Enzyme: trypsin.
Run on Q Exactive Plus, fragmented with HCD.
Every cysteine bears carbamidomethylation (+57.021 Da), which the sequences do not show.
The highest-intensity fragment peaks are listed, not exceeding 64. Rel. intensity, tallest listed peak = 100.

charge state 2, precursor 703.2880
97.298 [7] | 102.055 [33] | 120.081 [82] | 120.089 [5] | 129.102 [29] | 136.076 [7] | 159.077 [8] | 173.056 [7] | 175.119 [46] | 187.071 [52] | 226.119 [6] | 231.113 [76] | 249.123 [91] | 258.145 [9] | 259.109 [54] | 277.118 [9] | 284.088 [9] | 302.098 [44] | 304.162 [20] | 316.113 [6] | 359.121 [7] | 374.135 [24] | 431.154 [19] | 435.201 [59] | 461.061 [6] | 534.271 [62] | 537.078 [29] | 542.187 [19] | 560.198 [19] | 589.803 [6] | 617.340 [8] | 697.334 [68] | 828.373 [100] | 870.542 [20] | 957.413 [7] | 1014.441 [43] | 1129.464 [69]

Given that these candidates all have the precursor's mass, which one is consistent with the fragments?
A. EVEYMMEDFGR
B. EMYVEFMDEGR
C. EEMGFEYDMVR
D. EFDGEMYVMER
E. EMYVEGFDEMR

EFDGEMYVMER (D). How many b and y ions match? 1 for A, 1 for B, 1 for C, 10 for D and 2 for E.

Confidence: 90%
Assigned peaks:
102.055	a1
120.081	imm(F)
136.076	imm(Y)
159.077	internal GE-CO
173.056	internal DG
175.119	y1
187.071	internal GE
249.123	a2
259.109	b2-H2O
277.118	b2
284.088	internal DGE-H2O
302.098	internal DGE
304.162	y2
374.135	b3-H2O
431.154	b4-H2O
435.201	y3
534.271	y4
560.198	b5-H2O
697.334	y5
828.373	y6
957.413	y7
1014.441	y8
1129.464	y9